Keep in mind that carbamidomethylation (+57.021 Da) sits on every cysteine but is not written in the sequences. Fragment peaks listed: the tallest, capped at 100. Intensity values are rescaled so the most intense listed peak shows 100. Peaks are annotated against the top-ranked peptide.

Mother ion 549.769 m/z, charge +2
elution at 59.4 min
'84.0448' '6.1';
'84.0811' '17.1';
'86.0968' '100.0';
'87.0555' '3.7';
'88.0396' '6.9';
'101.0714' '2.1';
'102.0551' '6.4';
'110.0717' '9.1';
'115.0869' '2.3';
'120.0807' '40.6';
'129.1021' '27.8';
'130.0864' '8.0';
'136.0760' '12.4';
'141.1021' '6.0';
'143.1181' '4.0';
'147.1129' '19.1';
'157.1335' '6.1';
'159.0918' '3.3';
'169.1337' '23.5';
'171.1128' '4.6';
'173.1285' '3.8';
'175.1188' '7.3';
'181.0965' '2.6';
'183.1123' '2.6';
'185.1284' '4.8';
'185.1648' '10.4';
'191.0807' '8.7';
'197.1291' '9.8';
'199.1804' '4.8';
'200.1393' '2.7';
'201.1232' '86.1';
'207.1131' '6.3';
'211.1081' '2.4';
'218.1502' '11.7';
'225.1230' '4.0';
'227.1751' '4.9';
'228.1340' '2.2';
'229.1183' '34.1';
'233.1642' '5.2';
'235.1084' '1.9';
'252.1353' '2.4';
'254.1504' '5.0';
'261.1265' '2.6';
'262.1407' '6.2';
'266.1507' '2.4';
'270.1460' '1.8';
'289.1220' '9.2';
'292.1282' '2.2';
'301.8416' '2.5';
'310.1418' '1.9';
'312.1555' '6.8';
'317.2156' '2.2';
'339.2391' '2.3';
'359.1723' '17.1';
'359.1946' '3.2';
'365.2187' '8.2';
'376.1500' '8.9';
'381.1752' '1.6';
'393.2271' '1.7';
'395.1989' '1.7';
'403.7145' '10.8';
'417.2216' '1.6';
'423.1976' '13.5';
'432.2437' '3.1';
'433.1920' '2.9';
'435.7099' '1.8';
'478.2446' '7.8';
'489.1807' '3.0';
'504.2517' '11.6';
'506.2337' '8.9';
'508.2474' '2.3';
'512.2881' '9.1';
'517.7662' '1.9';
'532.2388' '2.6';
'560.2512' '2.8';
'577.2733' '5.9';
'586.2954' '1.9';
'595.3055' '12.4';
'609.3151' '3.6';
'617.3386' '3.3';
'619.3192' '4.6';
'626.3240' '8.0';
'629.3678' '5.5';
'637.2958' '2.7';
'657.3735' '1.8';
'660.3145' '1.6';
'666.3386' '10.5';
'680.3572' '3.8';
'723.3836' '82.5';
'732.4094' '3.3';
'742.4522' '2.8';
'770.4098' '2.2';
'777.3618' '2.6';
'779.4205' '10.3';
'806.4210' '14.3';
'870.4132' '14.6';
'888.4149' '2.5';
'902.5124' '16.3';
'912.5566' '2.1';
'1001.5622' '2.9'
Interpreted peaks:
147.11	y1+ +K
218.15	y2+ +A
365.22	y3+ +F
512.29	y4+ +F
626.32	y5+ +N
723.38	y6+ +P
870.41	y7+ +M[+15.9949]
435.71	y7++
229.12	b2+ +DI
376.15	b3+ +M[+15.9949]
129.10	y1-H2O+
130.09	y1-NH3+
200.14	y2-H2O+
806.42	y7-CH4SO+
403.71	y7-CH4SO++
211.11	b2-H2O+
312.16	b3-CH4SO+
88.04	a1+
201.12	a2+
517.77	precursor-CH4SO++
261.13	internal IM[+15.9949]
359.17	internal PNF
577.27	internal PNFFA
84.08	imm. K-NH3
86.10	imm. L/I
87.06	imm. N
120.08	imm. F
Putative peptide: DIM[+15.9949]PNFFAK
Reliability: firm
Modifications: oxidation on M3
Elemental formula: C51H75N11O14S
Calculated monoisotopic mass: 1097.5216 Da
Species: Sordaria macrospora

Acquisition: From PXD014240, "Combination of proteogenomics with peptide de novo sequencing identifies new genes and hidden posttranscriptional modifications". Organism(s): Sordaria macrospora. Experimental condition: strain: R19027 (wild type); genotype: wild type; genome: PRJNA391581; material: mycelium; time: 7 days; medium: BMM liquid medium; method: trypsin digestion, pH 8. Protein cleavage by trypsin.